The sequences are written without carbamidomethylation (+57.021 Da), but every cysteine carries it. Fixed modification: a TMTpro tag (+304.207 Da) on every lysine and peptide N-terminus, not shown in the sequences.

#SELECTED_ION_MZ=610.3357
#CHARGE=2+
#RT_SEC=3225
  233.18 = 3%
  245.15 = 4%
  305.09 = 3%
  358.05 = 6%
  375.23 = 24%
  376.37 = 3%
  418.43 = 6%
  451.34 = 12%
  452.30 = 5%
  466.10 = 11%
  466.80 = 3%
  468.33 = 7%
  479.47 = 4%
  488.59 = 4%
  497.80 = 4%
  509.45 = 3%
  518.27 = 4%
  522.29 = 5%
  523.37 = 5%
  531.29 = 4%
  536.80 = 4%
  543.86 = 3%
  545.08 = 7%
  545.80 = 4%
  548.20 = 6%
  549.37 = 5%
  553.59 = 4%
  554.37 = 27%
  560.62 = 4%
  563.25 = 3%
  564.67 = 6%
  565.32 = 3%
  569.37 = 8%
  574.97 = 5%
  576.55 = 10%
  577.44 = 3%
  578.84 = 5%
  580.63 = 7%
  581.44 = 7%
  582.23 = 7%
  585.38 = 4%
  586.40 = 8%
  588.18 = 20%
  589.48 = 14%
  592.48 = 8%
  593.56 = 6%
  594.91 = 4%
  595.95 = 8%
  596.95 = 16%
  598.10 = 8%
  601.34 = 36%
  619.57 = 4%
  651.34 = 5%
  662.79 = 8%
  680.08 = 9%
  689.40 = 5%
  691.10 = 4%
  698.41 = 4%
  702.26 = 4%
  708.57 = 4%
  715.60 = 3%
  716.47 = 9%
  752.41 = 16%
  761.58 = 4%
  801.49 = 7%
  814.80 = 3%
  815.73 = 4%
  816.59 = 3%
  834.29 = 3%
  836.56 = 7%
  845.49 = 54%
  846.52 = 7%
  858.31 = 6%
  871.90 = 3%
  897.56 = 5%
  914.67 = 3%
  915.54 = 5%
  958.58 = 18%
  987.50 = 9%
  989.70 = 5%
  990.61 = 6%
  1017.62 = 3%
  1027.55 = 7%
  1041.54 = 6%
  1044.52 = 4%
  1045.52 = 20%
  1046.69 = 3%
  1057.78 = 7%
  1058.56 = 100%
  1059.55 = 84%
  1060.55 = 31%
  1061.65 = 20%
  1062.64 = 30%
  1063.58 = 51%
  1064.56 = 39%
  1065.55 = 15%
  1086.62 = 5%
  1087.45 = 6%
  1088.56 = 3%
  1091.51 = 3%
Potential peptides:
#1 YTFELSR, probability 98%
PTMs: only the fixed ones
Molecular formula: C50[13C]7H87N11[15N]2O16
Theoretical neutral mass: 1218.6569 Da
Share of listed intensity explained: 22%
Bond coverage: 6 of 6
Protein's organism: Homo sapiens
Precursor neutral mass: 1218.657 Da
Order not shown by the fragments: none
Interpreted peaks:
y2-NH3: 245.15
y3: 375.23
y3 isotope: 376.37
b1: 468.33
b2: 569.37
parent-H2O++: 601.34
y5: 651.34
b3-H2O: 698.41
b3: 716.47
y6: 752.41
b4: 845.49
b4 isotope: 846.52
b5: 958.58
b6-H2O: 1027.55
b6: 1045.52
b6 isotope: 1046.69

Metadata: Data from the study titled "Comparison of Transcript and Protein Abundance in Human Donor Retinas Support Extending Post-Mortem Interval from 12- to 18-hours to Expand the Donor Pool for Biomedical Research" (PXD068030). Organism(s): Homo sapiens. Sample conditions: material: retina (macular punch inferior to fovea); mixed in multiplex: post-mortem interval 12 h and 18 h, 7 donors; fraction: high pH fraction 26% acetonitrile. Enzyme used for proteolysis: trypsin. Instrument: Orbitrap Eclipse; fragmentation: CID. The fragment scans are low resolution (about ±0.5 m/z).